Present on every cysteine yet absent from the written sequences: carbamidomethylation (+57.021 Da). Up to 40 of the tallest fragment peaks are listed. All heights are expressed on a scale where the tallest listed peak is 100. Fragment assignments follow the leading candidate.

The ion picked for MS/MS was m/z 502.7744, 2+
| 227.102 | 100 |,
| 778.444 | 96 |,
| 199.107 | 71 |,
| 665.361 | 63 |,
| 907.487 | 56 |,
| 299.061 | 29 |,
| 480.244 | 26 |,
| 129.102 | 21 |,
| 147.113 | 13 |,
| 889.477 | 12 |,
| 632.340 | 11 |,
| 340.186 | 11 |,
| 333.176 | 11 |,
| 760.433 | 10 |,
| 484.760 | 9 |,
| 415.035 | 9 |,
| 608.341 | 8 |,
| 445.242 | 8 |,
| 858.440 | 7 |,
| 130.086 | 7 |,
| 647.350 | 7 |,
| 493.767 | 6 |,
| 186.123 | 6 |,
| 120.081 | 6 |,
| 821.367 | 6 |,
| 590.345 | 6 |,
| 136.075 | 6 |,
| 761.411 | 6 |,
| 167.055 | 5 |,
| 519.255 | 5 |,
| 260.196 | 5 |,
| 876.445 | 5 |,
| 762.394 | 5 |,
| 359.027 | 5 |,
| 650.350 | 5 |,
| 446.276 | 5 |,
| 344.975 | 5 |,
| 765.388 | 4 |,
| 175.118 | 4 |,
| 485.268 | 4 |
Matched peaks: y(1) at 147.11, y(3) at 333.18, y(4) at 480.24, y(5) at 608.34, y(6) at 665.36, y(7) at 778.44, y(8) at 907.49, b(2) at 227.10, b(3) at 340.19, b(8) at 858.44, y(1)-H2O at 129.10, y(1)-NH3 at 130.09, y(6)-H2O at 647.35, y(7)-H2O at 760.43, y(7)-NH3 at 761.41, y(8)-H2O at 889.48, y(8)-H2O(2+) at 445.24, a(2) at 199.11, parent-H2O(2+) at 493.77, int(GK) at 186.12, int(IGKF) at 446.28, F immonium at 120.08
Best candidate: PEIGKFGEK (prob. 99%)
Mods: none; Elemental formula: C46H73N11O14; Error: +0.4 ppm; Protein match: C-type lectin domain family 12 member A (CLEC12A, Q5QGZ9); Protein positions: 22-30; Neutral mass: 1003.534 Da

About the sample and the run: The sample originates from Homo sapiens. For these spectra the fragmentation method was HCD.